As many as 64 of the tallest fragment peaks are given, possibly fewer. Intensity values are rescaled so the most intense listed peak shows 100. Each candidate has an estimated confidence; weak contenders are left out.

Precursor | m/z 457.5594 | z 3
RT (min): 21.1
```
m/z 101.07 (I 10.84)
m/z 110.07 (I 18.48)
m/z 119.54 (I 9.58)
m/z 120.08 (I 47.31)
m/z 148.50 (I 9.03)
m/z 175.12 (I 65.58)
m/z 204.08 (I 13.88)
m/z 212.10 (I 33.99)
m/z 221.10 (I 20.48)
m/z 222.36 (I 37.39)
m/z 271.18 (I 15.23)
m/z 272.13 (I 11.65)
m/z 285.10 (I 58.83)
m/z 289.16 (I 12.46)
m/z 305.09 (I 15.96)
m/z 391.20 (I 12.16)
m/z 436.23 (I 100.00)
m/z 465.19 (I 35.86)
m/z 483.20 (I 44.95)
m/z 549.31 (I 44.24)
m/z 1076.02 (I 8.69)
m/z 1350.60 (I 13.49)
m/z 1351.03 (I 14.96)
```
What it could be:
1. HM(ox)PTPNQLFNR (0.99)
Modifications: oxidation on M2; Chemical formula: C59H91N19O17S; Backbone bonds with an ion: 6 of 10; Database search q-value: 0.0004; From protein: Malate synthase (SMACR_05223, A0A8S8ZTF3); Residues: 385-395; Protein's organism: Sordaria macrospora; Neutral mass: 1369.656 Da; Order taken from the database: H1-M2, P3-T4, P5-Q7
Marked peaks:
```
m/z 101.07 (I 10.84) imm(Q)
m/z 110.07 (I 18.48) imm(H)
m/z 119.54 (I 9.58) n/a
m/z 120.08 (I 47.31) imm(F)
m/z 148.50 (I 9.03) n/a
m/z 175.12 (I 65.58) y1+
m/z 204.08 (I 13.88) n/a
m/z 212.10 (I 33.99) internal PN
m/z 221.10 (I 20.48) b2-CH4SO+
m/z 222.36 (I 37.39) n/a
m/z 271.18 (I 15.23) n/a
m/z 272.13 (I 11.65) y2-NH3+
m/z 285.10 (I 58.83) b2+
m/z 289.16 (I 12.46) y2+
m/z 305.09 (I 15.96) n/a
m/z 391.20 (I 12.16) n/a
m/z 436.23 (I 100.00) y3+
m/z 465.19 (I 35.86) b4-H2O+
m/z 483.20 (I 44.95) b4+
m/z 549.31 (I 44.24) y4+
m/z 1076.02 (I 8.69) n/a
m/z 1350.60 (I 13.49) n/a
m/z 1351.03 (I 14.96) n/a
```

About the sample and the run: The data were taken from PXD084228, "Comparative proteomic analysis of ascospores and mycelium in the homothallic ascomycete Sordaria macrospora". The biological material was derived from Sordaria macrospora. The sample: genotype: wild type; medium: SWG medium. Protease used: trypsin. Fragmentation by HCD; spectra measured on Q Exactive HF.